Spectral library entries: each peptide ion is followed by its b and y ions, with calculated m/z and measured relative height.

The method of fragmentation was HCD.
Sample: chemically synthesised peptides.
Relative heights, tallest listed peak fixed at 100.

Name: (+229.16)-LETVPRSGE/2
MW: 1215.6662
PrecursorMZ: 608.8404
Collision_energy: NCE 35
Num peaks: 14
148.060 12 y1
205.082 10 y2
292.114 8 y3
343.254 39 b1
463.287 46 b6 2+
472.297 42 b2
506.803 9 b7 2+
535.314 17 b8 2+
545.268 33 y5
573.345 47 b3
644.336 9 y6
672.413 100 b4
745.384 45 y7
874.427 47 y8

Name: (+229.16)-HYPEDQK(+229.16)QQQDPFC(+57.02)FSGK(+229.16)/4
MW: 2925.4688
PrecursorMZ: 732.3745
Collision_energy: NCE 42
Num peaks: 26
184.118 1 b1 2+
265.650 4 b2 2+
367.229 100 b1
376.276 23 y1
378.698 10 b4 2+
433.297 72 y2
436.211 14 b5 2+
452.915 9 b7 3+
495.601 6 b8 3+
500.240 4 b6 2+
520.329 99 y3
530.292 69 b2
538.288 2 b9 3+
619.316 1 b11 3+
667.398 42 y4
678.869 18 b7 2+
742.899 12 b8 2+
756.388 4 b4
806.928 6 b9 2+
827.428 23 y5
870.957 3 b10 2+
871.415 15 b5
928.471 14 b11 2+
974.497 3 y6
999.473 2 b6
1071.549 3 y7

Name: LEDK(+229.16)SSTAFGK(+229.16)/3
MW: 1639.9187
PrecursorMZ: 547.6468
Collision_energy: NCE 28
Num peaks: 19
243.134 12 b2
290.686 13 y3 2+
358.213 10 b4 2+
376.276 27 y1
401.729 6 b5 2+
433.297 97 y2
445.245 7 b6 2+
495.769 6 b7 2+
531.287 11 b8 2+
580.366 100 y3
642.390 6 y8 2+
651.403 45 y4
699.903 17 y9 2+
715.419 9 b4
752.450 23 y5
802.451 5 b5
839.482 10 y6
889.483 5 b6
926.514 4 y7

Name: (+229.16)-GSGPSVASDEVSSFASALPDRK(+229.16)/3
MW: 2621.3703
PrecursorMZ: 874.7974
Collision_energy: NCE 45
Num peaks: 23
266.692 18 y2 2+
287.192 29 b1
372.732 6 y4 2+
374.224 30 b2
376.276 64 y1
431.245 62 b3
528.298 6 b4
532.377 36 y2
615.330 100 b5
714.398 72 b6
744.457 20 y4
785.435 39 b7
857.541 6 y5
872.468 13 b8
928.578 8 y6
987.494 53 b9
1015.610 12 y7
1086.647 11 y8
1116.537 34 b10
1215.605 6 b11
1233.715 7 y9
1320.747 9 y10
1407.779 13 y11

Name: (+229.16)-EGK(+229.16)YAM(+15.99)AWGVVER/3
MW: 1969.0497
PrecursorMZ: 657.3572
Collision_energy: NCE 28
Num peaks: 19
175.119 100 y1
304.162 3 y2
359.213 18 b1
387.250 14 b3 2+
403.230 5 y3
468.781 24 b4 2+
502.298 5 y4
504.300 39 b5 2+
559.320 20 y5
577.818 26 b6 2+
613.336 28 b7 2+
706.376 16 b8 2+
734.887 31 b9 2+
745.399 17 y6
784.421 29 b10 2+
806.429 12 y12 2+
816.436 12 y7
833.955 17 b11 2+
898.476 39 b12 2+

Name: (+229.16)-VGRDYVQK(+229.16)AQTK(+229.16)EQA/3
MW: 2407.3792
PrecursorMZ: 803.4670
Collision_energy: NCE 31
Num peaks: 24
329.198 46 b4 2+
329.239 20 b1
410.729 4 b5 2+
460.264 6 b6 2+
524.293 12 b7 2+
542.361 24 b3
657.388 84 b4
681.411 30 y8 2+
702.922 64 b8 2+
704.414 26 y4
738.440 58 b9 2+
745.441 52 y9 2+
805.462 38 y5
820.451 8 b5
852.994 18 b11 2+
876.506 100 y11 2+
919.520 6 b6
933.520 24 y6
934.020 28 y12 2+
1004.557 20 y7
1040.581 18 y14 2+
1047.578 6 b7
1096.144 8 b13 2+
1361.815 6 y8

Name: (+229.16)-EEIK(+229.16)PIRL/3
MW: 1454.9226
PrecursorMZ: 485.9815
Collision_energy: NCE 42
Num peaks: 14
132.102 2 y1
288.203 4 y2
359.213 18 b1
401.287 1 y3
428.303 12 y5 2+
479.802 100 b4 2+
484.845 7 y6 2+
488.255 45 b2
498.340 15 y4
528.329 6 b5 2+
549.366 9 y7 2+
584.871 29 b6 2+
601.339 15 b3
855.598 2 y5

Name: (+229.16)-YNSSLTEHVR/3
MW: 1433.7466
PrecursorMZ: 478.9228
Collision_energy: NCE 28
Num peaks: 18
175.119 16 y1
206.127 6 y3 2+
270.648 4 y4 2+
274.187 9 y2
321.172 25 y5 2+
377.714 12 y6 2+
393.234 8 b1
411.246 34 y3
507.276 16 b2
540.289 45 y4
581.291 9 b8 2+
594.308 31 b3
641.337 100 y5
681.341 71 b4
754.421 29 y6
794.425 23 b5
841.453 4 y7
1024.515 5 b7